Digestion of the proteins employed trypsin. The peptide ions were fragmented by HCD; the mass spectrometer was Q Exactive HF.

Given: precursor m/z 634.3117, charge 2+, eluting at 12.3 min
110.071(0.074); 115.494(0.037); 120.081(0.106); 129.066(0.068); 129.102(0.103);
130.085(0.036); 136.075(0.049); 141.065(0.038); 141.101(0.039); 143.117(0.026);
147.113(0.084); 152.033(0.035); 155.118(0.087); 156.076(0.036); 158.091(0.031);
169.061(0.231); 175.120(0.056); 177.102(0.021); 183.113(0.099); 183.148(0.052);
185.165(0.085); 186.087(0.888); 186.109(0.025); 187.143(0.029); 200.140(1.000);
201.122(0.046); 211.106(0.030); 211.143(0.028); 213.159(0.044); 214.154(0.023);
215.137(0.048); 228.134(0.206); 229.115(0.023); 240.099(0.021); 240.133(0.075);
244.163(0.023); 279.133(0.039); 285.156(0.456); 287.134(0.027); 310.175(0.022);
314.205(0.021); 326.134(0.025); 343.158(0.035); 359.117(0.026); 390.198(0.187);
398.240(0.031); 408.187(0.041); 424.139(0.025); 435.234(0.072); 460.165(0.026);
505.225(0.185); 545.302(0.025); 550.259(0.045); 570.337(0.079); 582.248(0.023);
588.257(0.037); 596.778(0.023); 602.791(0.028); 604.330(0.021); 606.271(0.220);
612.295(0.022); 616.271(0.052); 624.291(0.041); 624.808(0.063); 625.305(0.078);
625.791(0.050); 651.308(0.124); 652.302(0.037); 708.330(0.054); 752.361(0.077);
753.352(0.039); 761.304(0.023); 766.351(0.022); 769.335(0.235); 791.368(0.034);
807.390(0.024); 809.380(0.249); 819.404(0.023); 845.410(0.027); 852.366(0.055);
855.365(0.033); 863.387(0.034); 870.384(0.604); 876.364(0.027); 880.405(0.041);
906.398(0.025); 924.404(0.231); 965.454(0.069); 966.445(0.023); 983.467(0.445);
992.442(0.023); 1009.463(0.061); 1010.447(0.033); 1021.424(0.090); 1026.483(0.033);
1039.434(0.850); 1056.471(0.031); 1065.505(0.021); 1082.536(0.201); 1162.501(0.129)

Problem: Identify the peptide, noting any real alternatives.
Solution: GQVITYTN[+0.9840]GADK
Est. probability: 0.99

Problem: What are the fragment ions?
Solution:
147.113 y(1) +K
390.198 y(4) +GAD
505.225 y(5) +N[+0.9840]
606.271 y(6) +T
769.335 y(7) +Y
870.384 y(8) +T
983.467 y(9) +I
1082.536 y(10) +V
186.087 b(2) +GQ
285.156 b(3) +V
398.240 b(4) +I
129.102 y(1)-H2O
130.085 y(1)-NH3
588.257 y(6)-H2O
852.366 y(8)-H2O
965.454 y(9)-H2O
966.445 y(9)-NH3
1065.505 y(10)-NH3
169.061 b(2)-NH3
158.091 a(2)
625.305 prec-H2O^2
129.066 int(GA)
185.165 int(VI-CO)
187.143 int(IT-CO)
200.140 int(QV-CO)
213.159 int(VI)
215.137 int(IT)
228.134 int(QV)
314.205 int(VIT)
359.117 int(N[+0.9840]GAD)
136.075 Y immonium

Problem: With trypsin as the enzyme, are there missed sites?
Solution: There are none.

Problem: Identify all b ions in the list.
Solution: b2, b3 and b4.